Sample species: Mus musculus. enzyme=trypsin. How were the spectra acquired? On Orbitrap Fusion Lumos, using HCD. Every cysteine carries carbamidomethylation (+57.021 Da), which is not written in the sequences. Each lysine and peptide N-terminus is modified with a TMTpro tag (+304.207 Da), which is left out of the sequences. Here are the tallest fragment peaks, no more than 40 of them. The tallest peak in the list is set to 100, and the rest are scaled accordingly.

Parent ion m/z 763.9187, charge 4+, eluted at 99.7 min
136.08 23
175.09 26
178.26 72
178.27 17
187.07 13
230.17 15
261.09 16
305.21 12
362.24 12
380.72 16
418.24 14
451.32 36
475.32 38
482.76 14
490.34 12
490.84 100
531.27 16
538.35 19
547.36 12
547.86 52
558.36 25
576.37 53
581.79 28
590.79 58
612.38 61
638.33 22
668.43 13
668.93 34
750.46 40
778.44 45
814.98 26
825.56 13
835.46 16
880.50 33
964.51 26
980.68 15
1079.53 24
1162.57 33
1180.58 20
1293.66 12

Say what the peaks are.
451.32 y1 | 980.68 y3 | 490.84 y3++ | 547.86 y4++ | 612.38 y5++ | 668.93 y6++ | 750.46 y7++ | 814.98 y8++ | 880.50 y9++ | 362.24 b1 | 475.32 b2 | 576.37 b3 | 778.44 b4 | 835.46 b5 | 964.51 b6 | 1079.53 b7 | 1180.58 b8 | 1293.66 b9 | 558.36 b3-H2O | 1162.57 b8-H2O | 187.07 GE internal | 261.09 ME internal | 136.08 immonium Y | 305.21 cleaved tag

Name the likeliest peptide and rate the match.
GITW[Oxidation]GEDTLMEYLENPKK (prob. 99%)

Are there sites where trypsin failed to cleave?
Number missed: 1, directly after K17.

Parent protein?
Cytochrome c, somatic (Cycs, P62897), residues 57 to 74.

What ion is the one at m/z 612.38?
That's y5++ at m/z 612.38, in other words the last 5 residues (ENPKK), charge 2+.